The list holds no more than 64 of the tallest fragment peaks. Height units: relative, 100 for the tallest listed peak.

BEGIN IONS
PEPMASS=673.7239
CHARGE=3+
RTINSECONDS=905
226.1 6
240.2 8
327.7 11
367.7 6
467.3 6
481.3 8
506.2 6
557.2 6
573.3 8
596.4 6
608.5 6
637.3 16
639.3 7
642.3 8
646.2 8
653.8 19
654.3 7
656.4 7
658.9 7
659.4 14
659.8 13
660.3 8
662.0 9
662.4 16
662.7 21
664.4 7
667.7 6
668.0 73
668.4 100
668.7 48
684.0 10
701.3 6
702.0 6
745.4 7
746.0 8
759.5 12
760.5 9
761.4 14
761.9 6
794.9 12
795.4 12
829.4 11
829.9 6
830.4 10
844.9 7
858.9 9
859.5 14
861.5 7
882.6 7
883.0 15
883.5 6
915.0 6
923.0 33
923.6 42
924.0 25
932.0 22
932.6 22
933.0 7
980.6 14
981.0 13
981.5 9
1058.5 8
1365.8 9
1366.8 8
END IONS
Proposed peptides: {"RVIERPPLTQQQAAQKR": 0.99}
PTMs: none; Chemical formula: C86H151N31O25; Monoisotopic mass: 2018.1497 Da; From protein: Nucleolar protein 8 (NOL8, Q76FK4); Protein positions: 241-257; Taxon: Homo sapiens
Annotated peaks: 573.3 is y5 | 701.3 is y6 | 829.4 is y7 | 1058.5 is y9 | 1365.8 is y12 | 761.4 is y13²⁺ | 882.6 is y15²⁺ | 932.0 is y16²⁺ | 654.3 is b5 | 327.7 is b5²⁺ | 659.8 is b11²⁺ | 759.5 is b13²⁺ | 794.9 is b14²⁺ | 859.5 is b15²⁺ | 923.0 is b16²⁺ | 637.3 is b5-NH3 | 481.3 is b8²⁺ or b4-NH3 | 668.0 is precursor-H2O³⁺ | 1366.8 is y12 M+1

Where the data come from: Organism(s): Homo sapiens. Recorded for this sample: strain: HEK293A; material: cells; genotype: co-transfected NTD-RRP1B and CTD-PP1g split TurboID; treatment: biotin labeling; time: 4 h biotin labeling; extract: streptavidin affinity purification, on-bead digestion. Protein cleavage by trypsin. Run on LTQ Orbitrap, fragmented with HCD. Low-resolution MS/MS; allow 0.5 m/z on fragment masses.